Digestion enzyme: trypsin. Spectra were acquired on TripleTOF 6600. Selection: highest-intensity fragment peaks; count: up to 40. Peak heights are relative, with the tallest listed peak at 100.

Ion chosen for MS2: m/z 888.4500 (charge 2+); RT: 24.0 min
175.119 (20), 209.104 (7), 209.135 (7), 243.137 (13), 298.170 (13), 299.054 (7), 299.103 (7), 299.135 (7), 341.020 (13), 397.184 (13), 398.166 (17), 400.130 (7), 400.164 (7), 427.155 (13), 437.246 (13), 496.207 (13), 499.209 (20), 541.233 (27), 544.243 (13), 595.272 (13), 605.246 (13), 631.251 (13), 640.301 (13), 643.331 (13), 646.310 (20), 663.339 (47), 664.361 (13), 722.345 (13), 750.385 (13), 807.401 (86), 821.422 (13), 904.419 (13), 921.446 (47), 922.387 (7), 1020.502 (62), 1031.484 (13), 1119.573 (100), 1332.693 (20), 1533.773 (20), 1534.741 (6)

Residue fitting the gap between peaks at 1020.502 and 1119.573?
The two peaks differ by 99.071; this matches valine (V), residue mass 99.068.

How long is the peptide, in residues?
It contains 16 residues.

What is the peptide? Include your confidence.
IESNNVVVNGSPEYVR
ID confidence: confident, 99%

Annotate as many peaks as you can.
175.119,y1
243.137,b2
437.246,y3
541.233,b5-NH3
640.301,b6-NH3
646.310,y5-NH3
663.339,y5
750.385,y6
807.401,y7
904.419,y8-NH3
921.446,y8
1020.502,y9
1119.573,y10
1332.693,y12
1533.773,y14

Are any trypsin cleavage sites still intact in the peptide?
No missed cleavages.

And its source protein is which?
Probable aldo-keto reductase 1 (LOC101500090, A0A1S2XVS3), residues 94 to 109.